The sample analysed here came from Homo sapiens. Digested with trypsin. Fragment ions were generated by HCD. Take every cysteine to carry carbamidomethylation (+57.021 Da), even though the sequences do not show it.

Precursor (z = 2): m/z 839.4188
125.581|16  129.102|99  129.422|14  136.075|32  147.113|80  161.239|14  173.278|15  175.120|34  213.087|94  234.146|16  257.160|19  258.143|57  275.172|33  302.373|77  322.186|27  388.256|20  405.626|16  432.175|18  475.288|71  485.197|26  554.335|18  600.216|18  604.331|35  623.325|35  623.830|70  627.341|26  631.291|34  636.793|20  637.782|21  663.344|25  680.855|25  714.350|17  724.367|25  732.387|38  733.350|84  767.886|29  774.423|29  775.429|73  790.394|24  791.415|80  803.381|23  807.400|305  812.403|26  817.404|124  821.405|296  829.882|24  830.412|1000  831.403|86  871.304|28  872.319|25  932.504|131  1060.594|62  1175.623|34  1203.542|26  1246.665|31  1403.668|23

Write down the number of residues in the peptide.
It contains 15 residues.

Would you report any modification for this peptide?
Yes, acetylation on the N-terminus.

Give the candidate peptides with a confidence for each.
{"(ac)-TSSNADKSLQESLQK": "secure, 99%"}

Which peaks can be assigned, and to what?
prec-H2O++ 830.412
y8 932.504
y1-H2O 129.102
b2-H2O 213.087
y1 147.113
y4 475.288
y11++ 623.830
y9 1060.594
y2-NH3 258.143
y6 732.387
y5 604.331
y10 1175.623
y2 275.172
y11 1246.665
y14++ 767.886
b11 1203.542
b5-H2O 485.197
y13++ 724.367
y12++ 680.855
b13 1403.668
b12-H2O++ 636.793
y3 388.256
y2-H2O 257.160
b6-H2O 600.216
b4 432.175

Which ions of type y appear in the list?
y1, y2, y3, y4, y5, y6, y8, y9, y10, y11, y12, y13 and y14.